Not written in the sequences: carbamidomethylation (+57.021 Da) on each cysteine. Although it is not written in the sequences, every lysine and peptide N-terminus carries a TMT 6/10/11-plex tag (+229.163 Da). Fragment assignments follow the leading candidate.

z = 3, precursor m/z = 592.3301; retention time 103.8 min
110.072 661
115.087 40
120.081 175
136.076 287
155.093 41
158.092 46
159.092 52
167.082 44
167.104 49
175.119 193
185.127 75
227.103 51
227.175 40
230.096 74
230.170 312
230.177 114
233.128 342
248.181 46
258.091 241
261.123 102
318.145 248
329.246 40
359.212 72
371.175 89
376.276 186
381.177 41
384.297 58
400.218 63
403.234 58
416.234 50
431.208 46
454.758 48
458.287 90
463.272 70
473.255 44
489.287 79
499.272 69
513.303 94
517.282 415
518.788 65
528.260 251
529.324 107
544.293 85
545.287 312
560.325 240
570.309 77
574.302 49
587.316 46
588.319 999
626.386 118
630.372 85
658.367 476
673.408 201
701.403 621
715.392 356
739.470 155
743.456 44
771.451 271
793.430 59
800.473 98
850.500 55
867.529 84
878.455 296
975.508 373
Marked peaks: 175.119 is y1; 545.287 is y4; 658.367 is y5; 715.392 is y6; 878.455 is y7; 975.508 is y8; 359.212 is b1; 416.234 is b2; 517.282 is b3; 588.319 is b4; 701.403 is b5; 800.473 is b6; 158.092 is y1-NH3; 431.208 is y3-NH3; 528.260 is y4-NH3; 499.272 is b3-H2O; 570.309 is b4-H2O; 489.287 is a3; 560.325 is a4; 673.408 is a5; 185.127 is int(AL); 230.096 is int(PC-CO); 233.128 is int(PY-CO); 258.091 is int(PC); 261.123 is int(PY); 318.145 is int(PYG); 371.175 is int(LPC); 136.076 is immonium Y; 230.170 is intact tag
Top hit: EGTALVPYGLPCIR [99%]
Mass error: +1.9 ppm; Matched intensity: 68%; Bonds covered: 11 of 13; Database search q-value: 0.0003; Source protein: Golgi-specific brefeldin A-resistance guanine nucleotide exchange factor 1 (GBF1, Q92538); Position in protein: 393-406; Measured neutral mass: 1773.968 Da

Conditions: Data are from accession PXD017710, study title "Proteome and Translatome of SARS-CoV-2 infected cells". The specimen is from Homo sapiens. Experimental condition: run type: fraction series; material: cells; fraction: 5. Protease for the digest: trypsin. Instrument: Q Exactive HF, HCD.